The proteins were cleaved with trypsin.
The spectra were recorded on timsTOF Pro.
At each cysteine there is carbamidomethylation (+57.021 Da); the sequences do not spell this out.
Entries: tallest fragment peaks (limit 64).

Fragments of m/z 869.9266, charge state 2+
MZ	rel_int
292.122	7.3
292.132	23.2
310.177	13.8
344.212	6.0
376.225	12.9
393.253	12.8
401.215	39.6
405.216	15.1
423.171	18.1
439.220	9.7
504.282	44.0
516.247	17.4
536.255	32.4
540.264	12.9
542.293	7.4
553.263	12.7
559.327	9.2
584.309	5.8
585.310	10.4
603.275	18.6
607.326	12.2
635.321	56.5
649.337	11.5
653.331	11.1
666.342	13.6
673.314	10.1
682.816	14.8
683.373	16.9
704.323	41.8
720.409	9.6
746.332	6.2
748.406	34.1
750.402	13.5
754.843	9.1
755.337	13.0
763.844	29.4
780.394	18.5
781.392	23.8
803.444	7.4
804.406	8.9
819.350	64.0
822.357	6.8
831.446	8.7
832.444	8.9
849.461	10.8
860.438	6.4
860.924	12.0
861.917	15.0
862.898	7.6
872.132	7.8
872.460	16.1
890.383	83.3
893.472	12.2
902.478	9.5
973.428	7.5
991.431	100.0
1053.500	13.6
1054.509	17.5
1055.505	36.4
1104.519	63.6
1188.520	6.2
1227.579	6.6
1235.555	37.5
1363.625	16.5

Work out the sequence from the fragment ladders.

Neutral mass 1737.839 Da (precursor m/z 869.9266, 2+).

y series from the C-terminal end, starting value H2O + H+ (19.018):
y ion 401.215: +382.197 = a gap (residues unknown)
y ion 516.247: +115.032 = D
y ion 603.275: +87.028 = S
y ion 704.323: +101.048 = T
y ion 819.350: +115.027 = D
y ion 890.383: +71.033 = A
y ion 991.431: +101.048 = T
y ion 1104.519: +113.088 = L/I
y ion 1235.555: +131.036 = M
y ion 1363.625: +128.070 = Q
Taking the last y ion from MH+ leaves 375.22 = a gap (residues unknown)

b series, N-terminal end first, starting from the mass of a proton (1.007):
b ion 376.225: +375.218 = a gap (residues unknown)
b ion 504.282: +128.057 = Q
b ion 635.321: +131.039 = M
b ion 748.406: +113.085 = L/I
b ion 849.461: +101.055 = T

Combined: (375.218 Da)QMLTADTSD(382.197 Da). These steps give only the mass of each gap. L stands for leucine or isoleucine, which have the same mass.

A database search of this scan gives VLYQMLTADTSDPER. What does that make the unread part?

375.218 Da is VLY, whose residues add up to 375.216.
382.197 Da is PER, whose residues add up to 382.196.
Its calculated mass is 1737.824 Da, and the precursor gives 1737.839.

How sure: 99%
Annotated peaks: 401.22 is y3, 516.25 is y4, 603.28 is y5, 704.32 is y6, 819.35 is y7, 890.38 is y8, 991.43 is y9, 1104.52 is y10, 1235.56 is y11, 1363.63 is y12, 763.84 is y13^2, 376.23 is b3, 504.28 is b4, 635.32 is b5, 748.41 is b6, 849.46 is b7, 973.43 is y9-18, 673.31 is y12-18^2, 754.84 is y13-18^2, 755.34 is y13-17^2, 831.45 is b7-18, 902.48 is b8-18, 607.33 is a5, 720.41 is a6, 860.92 is p-18^2, 292.13 is internal YQ, 405.22 is internal LYQ, 423.17 is internal YQM, 536.26 is internal LYQM, 832.44 is b7-18+i